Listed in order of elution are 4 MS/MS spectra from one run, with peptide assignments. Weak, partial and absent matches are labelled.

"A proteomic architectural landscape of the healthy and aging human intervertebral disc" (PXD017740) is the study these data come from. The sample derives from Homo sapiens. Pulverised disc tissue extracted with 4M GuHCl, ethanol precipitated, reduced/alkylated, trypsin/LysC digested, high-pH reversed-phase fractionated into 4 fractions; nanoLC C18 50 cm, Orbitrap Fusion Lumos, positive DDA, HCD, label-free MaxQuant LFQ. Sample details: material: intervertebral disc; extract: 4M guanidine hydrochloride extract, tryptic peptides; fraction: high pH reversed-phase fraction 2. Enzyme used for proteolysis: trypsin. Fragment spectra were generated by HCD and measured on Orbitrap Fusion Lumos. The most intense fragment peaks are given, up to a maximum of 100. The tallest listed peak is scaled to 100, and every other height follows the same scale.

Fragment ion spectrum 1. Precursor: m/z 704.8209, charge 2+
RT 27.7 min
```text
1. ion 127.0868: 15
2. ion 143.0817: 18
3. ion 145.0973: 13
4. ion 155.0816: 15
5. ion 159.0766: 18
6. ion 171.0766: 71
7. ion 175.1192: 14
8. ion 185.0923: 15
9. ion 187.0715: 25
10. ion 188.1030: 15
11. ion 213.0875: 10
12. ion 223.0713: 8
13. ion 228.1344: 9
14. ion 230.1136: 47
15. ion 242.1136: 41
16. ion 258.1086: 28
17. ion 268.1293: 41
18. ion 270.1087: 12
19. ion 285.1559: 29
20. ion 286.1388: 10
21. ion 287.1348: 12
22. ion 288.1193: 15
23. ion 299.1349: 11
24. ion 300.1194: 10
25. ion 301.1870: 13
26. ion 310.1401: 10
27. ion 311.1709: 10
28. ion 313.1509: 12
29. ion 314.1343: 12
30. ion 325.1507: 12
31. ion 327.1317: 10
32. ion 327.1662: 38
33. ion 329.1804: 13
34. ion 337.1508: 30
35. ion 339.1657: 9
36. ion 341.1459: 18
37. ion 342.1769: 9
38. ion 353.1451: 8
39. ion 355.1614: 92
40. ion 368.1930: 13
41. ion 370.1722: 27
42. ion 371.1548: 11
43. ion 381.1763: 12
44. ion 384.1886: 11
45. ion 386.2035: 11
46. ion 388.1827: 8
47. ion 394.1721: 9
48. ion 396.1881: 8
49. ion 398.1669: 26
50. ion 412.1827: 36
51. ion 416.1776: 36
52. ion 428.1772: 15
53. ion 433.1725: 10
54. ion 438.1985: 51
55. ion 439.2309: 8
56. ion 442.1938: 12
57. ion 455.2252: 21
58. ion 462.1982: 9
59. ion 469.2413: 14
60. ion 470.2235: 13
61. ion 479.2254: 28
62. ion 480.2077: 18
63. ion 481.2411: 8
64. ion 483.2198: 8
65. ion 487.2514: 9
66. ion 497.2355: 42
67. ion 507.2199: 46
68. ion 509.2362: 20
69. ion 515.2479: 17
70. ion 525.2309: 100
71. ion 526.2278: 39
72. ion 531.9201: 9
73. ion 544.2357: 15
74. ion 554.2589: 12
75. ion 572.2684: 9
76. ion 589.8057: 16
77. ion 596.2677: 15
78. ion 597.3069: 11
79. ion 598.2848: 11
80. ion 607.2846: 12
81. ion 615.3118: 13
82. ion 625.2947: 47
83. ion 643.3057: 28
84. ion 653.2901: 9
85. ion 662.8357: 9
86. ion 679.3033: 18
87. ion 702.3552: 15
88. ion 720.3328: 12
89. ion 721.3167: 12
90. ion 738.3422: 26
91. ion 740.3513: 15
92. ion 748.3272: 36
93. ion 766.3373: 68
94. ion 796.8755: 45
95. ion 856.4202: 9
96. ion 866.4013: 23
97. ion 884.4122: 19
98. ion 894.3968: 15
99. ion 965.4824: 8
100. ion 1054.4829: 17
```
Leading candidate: none found

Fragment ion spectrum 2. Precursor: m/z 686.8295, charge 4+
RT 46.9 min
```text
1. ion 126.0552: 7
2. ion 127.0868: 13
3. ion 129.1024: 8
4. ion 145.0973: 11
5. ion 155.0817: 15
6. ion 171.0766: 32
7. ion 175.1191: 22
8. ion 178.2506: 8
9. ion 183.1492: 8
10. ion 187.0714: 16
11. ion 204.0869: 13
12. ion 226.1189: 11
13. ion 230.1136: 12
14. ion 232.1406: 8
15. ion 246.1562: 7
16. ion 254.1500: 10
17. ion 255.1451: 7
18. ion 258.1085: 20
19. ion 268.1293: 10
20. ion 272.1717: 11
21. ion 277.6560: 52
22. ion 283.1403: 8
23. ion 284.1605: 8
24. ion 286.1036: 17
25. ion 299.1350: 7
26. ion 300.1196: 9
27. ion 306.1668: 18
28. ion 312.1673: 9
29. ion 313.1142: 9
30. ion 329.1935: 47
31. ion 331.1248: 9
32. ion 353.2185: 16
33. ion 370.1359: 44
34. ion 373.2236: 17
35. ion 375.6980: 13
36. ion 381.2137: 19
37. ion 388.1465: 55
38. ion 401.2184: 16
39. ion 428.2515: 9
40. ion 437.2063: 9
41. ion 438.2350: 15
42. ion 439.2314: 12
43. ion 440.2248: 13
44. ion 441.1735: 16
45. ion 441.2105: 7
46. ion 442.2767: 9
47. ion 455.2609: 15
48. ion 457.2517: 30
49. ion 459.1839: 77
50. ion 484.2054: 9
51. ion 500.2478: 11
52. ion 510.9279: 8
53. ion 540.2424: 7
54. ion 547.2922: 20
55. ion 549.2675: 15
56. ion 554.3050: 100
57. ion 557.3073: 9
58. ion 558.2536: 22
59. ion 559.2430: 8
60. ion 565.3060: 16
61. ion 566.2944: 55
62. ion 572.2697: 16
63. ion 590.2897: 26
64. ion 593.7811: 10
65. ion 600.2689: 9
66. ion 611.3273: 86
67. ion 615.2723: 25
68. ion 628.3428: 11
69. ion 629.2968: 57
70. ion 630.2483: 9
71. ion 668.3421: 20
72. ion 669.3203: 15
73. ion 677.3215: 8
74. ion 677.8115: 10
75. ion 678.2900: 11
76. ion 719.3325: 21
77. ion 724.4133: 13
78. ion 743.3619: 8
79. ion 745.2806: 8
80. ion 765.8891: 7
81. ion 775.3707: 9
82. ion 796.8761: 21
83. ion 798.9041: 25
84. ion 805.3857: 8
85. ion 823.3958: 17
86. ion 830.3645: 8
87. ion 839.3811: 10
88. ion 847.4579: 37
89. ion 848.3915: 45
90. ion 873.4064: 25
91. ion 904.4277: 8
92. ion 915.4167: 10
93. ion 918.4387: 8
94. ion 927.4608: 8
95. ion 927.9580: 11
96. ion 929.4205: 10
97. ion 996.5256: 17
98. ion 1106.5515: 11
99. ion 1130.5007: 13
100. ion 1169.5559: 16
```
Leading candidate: GEVPGPRPHSQN[+0.9840]LPLDSDQESQEAR (confidence 60%); else GEVPGPRPHSQ[+0.9840]NLPLDSDQESQEAR (confidence 10%); else GEVPGPRPHSQNLPLDSDQESQEAR at M+1 (confidence 5%)
Peak identities for the leading candidate: 175.1191 is y1 +R, 246.1562 is y2 +A, 590.2897 is y5 +SQE, 719.3325 is y6 +E, 187.0714 is b2 +GE, 629.2968 is b12^2+, 830.3645 is y7-NH3, 268.1293 is b3-H2O

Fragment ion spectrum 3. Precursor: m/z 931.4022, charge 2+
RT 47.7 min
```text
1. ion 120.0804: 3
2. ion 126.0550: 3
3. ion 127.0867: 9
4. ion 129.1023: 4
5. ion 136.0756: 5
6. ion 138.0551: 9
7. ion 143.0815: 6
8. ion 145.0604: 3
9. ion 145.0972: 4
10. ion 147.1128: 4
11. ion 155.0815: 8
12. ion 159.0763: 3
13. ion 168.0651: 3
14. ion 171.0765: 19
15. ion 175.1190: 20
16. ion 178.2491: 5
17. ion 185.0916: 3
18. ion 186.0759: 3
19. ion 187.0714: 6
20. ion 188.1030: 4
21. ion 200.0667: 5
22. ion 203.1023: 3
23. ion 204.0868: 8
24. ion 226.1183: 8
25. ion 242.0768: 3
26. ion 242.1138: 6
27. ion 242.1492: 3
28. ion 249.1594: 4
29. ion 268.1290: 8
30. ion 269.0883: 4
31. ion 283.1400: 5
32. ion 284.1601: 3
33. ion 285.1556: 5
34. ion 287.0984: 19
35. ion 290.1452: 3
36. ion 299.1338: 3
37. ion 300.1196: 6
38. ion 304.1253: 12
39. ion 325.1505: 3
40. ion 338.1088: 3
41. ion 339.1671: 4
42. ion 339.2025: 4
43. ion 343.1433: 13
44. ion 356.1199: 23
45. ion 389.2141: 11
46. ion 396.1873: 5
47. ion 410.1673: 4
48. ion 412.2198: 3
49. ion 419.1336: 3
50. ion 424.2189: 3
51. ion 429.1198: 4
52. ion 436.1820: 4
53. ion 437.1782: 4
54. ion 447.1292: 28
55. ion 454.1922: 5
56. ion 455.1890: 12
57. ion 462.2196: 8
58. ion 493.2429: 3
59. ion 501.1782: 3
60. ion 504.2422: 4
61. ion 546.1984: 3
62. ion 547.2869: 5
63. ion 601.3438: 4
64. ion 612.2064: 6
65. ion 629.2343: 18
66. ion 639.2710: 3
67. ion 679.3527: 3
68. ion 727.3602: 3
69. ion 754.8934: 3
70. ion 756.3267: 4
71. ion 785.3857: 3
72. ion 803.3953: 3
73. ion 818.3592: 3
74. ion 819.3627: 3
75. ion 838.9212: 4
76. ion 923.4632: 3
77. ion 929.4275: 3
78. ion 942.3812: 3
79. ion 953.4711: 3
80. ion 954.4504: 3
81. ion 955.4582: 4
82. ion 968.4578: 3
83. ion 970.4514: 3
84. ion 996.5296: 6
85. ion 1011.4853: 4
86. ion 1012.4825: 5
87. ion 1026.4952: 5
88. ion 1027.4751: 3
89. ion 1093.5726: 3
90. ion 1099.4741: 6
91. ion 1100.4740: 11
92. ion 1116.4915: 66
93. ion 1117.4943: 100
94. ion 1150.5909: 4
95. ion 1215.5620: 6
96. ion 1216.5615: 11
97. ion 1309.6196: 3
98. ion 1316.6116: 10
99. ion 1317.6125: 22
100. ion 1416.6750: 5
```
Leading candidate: [+57.0215]-DNC[+57.0215]VTVPNSGQEDVDR (confidence 70%)
Peak identities: 175.1190 is y1 +R, 290.1452 is y2 +D, 389.2141 is y3 +V, 504.2422 is y4 +D, 818.3592 is y7 +GQE, 1116.4915 is y10 +PNS, 1215.5620 is y11 +V, 1316.6116 is y12 +T, 287.0984 is b2 +[+57.0215]-DN, 447.1292 is b3 +C[+57.0215], 546.1984 is b4 +V, 1099.4741 is y10-NH3, 269.0883 is b2-H2O, 429.1198 is b3-H2O, 629.2343 is b5-H2O, 145.0604 is a1, 419.1336 is a3, 299.1338 is internal-PNS, 412.2198 is internal-TVPN, 819.3627 is y7 13C

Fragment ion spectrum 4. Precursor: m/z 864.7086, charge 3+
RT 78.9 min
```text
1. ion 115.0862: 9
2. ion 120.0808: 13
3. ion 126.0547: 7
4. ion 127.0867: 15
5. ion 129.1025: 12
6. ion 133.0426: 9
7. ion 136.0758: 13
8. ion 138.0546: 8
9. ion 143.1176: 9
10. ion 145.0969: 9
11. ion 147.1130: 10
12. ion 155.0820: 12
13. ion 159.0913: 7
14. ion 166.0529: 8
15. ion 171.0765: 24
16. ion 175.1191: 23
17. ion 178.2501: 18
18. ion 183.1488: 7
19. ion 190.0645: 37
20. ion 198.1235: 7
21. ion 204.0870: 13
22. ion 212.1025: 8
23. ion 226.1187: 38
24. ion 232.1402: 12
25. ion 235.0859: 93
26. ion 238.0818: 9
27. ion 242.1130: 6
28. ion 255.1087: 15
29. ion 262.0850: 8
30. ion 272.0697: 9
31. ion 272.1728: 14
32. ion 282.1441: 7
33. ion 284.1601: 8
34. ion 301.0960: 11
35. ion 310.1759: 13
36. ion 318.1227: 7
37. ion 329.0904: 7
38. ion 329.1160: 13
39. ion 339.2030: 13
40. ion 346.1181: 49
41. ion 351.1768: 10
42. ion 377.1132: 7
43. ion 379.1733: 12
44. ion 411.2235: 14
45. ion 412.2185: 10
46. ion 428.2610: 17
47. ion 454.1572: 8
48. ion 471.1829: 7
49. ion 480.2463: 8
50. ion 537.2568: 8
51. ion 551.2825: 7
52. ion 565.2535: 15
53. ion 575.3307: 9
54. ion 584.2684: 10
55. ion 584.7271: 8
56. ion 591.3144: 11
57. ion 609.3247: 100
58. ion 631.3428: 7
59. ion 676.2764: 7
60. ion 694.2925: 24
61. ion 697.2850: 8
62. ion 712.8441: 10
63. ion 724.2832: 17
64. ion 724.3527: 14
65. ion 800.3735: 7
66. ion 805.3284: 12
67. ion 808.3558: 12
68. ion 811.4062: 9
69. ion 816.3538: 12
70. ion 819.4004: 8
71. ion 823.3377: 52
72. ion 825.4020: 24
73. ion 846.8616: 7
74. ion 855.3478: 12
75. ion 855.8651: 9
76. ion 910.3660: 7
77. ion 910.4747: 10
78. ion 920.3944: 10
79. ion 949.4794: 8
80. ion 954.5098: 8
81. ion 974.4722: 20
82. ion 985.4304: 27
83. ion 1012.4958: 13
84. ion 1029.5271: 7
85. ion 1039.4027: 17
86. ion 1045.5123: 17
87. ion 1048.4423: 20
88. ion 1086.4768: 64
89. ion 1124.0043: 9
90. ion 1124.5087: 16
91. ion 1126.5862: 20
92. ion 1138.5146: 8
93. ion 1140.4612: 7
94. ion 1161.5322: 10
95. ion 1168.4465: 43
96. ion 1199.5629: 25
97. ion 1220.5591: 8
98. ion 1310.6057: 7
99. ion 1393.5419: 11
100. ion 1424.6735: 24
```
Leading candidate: [+57.0215]-C[+57.0215]QPSGHWEEPQITC[+57.0215]TDPTTYK (confidence 65%)
Peak identities: 147.1130 is y1 +K, 310.1759 is y2 +Y, 411.2235 is y3 +T, 609.3247 is y5 +PT, 724.3527 is y6 +D, 825.4020 is y7 +T, 985.4304 is y8 +C[+57.0215], 1086.4768 is y9 +T, 1199.5629 is y10 +I, 1424.6735 is y12 +PQ, 712.8441 is y12^2+, 1124.0043 is y19^2+, 346.1181 is b2 +[+57.0215]-C[+57.0215]Q, 724.2832 is b6, 910.3660 is b7 +W, 1039.4027 is b8 +E, 1168.4465 is b9 +E, 584.7271 is b9^2+, 697.2850 is b11^2+ +PQ, 129.1025 is y1-H2O, 591.3144 is y5-H2O, 1310.6057 is y11-NH3, 329.0904 is b2-NH3, 190.0645 is a1, 318.1227 is a2, 242.1130 is internal-PSG, 339.2030 is internal-PQI, 377.1132 is internal-C[+57.0215]TD, 379.1733 is internal-PSGH, 565.2535 is internal-PSGHW, 694.2925 is internal-PSGHWE, 133.0426 is imm C(cam), 136.0758 is imm Y, 159.0913 is imm W, 1124.5087 is y19^2+ 13C